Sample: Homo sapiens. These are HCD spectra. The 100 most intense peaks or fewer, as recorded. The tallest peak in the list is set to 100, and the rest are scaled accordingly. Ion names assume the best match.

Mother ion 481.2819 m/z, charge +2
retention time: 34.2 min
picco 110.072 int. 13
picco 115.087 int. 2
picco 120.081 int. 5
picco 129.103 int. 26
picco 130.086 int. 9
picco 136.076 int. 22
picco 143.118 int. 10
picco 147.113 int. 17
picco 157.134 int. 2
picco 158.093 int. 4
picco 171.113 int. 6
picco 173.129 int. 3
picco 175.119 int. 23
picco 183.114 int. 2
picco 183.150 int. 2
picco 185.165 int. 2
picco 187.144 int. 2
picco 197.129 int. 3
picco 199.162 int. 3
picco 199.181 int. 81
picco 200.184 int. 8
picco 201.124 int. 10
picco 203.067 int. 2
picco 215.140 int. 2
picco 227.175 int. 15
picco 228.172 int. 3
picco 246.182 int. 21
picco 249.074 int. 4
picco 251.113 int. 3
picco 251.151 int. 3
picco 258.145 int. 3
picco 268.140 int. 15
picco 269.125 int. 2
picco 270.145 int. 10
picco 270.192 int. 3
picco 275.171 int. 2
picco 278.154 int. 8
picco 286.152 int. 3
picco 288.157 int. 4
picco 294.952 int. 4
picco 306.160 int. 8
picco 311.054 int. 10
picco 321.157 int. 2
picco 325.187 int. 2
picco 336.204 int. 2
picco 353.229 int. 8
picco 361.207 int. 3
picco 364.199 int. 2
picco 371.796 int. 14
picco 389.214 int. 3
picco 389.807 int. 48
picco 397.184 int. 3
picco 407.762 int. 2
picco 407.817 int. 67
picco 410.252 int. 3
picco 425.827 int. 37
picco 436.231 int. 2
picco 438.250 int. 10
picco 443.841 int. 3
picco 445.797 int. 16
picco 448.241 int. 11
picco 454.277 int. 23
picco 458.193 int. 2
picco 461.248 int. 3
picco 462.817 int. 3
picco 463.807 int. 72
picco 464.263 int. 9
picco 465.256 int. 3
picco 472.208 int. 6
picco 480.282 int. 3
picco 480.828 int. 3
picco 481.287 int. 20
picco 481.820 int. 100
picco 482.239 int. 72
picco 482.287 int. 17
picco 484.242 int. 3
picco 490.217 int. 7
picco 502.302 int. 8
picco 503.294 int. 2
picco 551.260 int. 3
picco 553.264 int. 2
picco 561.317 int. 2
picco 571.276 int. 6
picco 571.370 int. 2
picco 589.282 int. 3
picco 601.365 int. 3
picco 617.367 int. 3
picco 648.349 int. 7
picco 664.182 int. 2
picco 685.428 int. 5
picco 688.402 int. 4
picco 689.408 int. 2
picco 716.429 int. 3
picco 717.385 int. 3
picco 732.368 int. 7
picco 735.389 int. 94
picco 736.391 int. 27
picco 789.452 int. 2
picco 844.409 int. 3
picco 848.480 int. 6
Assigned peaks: 147.113 [y1+ +K] | 246.182 [y2+ +V] | 361.207 [y3+ +D] | 448.241 [y4+ +S] | 561.317 [y5+ +I] | 648.349 [y6+ +S] | 735.389 [y7+ +S] | 848.480 [y8+ +I] | 227.175 [b2+ +II] | 601.365 [b6+] | 129.103 [y1-H2O+] | 130.086 [y1-NH3+] | 228.172 [y2-H2O+] | 717.385 [y7-H2O+] | 199.181 [a2+] | 270.145 [ISS-H2O internal] | 288.157 [ISS internal] | 200.184 [a2+ 13C] | 736.391 [y7+ 13C]
Best match: IISSISDVK 0.99
PTMs: none
Molecular formula: C42H76N10O15
Error: +0.1 ppm
Backbone bonds with an ion: 8 of 8
Observed mass: 960.549 Da
Stretches of unproven order: none